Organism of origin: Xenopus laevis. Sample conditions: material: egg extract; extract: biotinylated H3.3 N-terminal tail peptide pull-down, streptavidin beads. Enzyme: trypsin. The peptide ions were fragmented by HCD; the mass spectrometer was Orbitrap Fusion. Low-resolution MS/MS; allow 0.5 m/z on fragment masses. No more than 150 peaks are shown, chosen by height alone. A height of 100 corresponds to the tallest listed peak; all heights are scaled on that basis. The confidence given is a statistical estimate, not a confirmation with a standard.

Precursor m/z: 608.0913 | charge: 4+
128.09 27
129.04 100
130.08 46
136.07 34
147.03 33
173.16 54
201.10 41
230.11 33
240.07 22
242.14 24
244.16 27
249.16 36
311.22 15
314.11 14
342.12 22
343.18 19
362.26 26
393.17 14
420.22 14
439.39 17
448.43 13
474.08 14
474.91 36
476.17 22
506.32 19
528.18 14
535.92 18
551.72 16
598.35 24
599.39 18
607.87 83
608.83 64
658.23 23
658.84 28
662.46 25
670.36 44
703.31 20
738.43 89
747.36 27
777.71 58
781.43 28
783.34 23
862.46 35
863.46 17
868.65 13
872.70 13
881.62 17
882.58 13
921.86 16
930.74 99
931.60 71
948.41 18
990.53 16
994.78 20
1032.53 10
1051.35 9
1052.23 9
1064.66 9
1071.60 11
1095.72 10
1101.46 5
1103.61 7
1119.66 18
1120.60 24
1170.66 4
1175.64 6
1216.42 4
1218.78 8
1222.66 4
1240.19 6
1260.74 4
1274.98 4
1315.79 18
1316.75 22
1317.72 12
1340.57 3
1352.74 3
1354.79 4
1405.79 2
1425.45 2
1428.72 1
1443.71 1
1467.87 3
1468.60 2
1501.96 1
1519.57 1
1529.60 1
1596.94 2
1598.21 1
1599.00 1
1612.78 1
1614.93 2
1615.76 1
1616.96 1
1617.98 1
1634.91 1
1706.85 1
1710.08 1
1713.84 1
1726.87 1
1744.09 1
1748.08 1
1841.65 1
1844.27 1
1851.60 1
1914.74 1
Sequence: VTQLKPGENFPVEKDAGILFVK
Conf.: confident
Formula: C113H181N27O32; Bonds covered: 14 of 21; Residues whose order the peaks leave open: P6-F10, A16-I18, F20-V21
Fragment ions: 129.04 -> y(1)-H2O, 147.03 -> y(1), 173.16 -> a(2), 201.10 -> b(2), 311.22 -> b(3)-H2O, 393.17 -> y(3), 439.39 -> y(12)+++, 506.32 -> y(4), 658.84 -> y(12)++, 747.36 -> y(7), 777.71 -> y(21)+++, 862.46 -> y(8), 863.46 -> y(8) isotope, 868.65 -> b(16)-H2O++, 930.74 -> y(17)++, 990.53 -> y(9), 994.78 -> y(18)++, 1051.35 -> y(19)++, 1101.46 -> y(10)-H2O, 1119.66 -> y(10), 1218.78 -> y(11), 1315.79 -> y(12)